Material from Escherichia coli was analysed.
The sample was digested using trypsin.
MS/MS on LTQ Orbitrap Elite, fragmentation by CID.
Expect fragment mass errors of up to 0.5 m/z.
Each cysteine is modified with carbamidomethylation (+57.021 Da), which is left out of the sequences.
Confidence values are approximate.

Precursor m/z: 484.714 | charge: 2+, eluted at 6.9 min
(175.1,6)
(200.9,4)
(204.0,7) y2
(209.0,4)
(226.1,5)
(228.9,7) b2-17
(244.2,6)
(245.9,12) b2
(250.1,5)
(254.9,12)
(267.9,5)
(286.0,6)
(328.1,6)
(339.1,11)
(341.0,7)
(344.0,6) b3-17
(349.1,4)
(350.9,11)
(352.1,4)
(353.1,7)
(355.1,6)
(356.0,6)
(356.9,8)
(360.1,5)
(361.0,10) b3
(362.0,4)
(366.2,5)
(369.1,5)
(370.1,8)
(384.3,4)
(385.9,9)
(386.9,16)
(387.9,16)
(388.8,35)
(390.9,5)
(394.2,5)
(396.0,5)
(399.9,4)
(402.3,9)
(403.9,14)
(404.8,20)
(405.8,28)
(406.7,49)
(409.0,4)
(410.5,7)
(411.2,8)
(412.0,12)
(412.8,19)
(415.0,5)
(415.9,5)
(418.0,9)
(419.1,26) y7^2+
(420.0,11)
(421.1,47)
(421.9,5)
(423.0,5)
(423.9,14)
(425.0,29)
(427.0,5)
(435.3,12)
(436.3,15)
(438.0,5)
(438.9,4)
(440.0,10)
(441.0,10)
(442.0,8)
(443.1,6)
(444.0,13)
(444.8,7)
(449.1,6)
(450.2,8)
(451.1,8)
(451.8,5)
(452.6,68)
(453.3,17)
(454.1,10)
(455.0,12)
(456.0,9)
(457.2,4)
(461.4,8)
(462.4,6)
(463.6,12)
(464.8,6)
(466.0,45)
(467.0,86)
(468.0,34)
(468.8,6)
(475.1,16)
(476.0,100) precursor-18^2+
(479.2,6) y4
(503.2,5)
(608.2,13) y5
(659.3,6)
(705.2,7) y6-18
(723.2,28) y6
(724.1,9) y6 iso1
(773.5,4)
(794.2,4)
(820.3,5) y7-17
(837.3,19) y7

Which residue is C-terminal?
Lysine, i.e. K.

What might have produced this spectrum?
MNDEM[+15.9949]KGK
Probability correct: 99%
Other possibilities: none in contention

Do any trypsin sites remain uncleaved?
The number of missed sites is 1: after K6.